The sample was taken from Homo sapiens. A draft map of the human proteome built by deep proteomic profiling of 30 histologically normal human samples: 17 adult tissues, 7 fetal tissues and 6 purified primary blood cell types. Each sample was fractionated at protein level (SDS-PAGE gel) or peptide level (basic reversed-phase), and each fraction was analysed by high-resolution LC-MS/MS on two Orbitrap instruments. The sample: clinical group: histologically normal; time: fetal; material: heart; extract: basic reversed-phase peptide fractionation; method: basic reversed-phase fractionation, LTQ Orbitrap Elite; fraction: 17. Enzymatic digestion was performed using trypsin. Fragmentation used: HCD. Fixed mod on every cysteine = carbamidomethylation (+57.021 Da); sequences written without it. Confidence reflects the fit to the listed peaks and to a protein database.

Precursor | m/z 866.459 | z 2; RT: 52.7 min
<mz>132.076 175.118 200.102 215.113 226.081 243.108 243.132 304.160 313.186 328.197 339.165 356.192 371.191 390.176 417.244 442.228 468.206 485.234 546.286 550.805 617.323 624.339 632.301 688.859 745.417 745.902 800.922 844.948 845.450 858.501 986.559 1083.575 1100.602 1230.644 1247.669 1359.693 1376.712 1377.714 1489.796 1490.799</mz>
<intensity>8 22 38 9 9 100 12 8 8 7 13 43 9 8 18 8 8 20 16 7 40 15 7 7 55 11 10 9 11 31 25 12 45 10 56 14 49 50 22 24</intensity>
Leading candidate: [Carbamyl]-AQLEFNQIKAEIER
Certainty: 99%
PTMs: carbamylation on the N-terminus
Share of listed intensity explained: 89%
Bond coverage: 12 of 13
Precursor neutral mass: 1730.903 Da
Residues the ladder does not order: A1-Q2
Assignments: 175.118 y1, 215.113 a2, 226.081 b2-NH3, 243.108 b2, 243.132 int(LE), 304.160 y2, 328.197 a3, 339.165 b3-NH3, 356.192 b3, 371.191 int(QLE), 390.176 int(FNQ), 417.244 y3, 468.206 b4-NH3, 485.234 b4, 546.286 y4, 550.805 y9++, 617.323 y5, 624.339 y10++, 632.301 b5, 688.859 y11++, 745.417 y6, 800.922 y13-NH3++, 858.501 y7, 986.559 y8, 1083.575 y9-NH3, 1100.602 y9, 1230.644 y10-NH3, 1247.669 y10, 1359.693 y11-NH3, 1376.712 y11, 1377.714 y11 iso1, 1489.796 y12, 1490.799 y12 iso1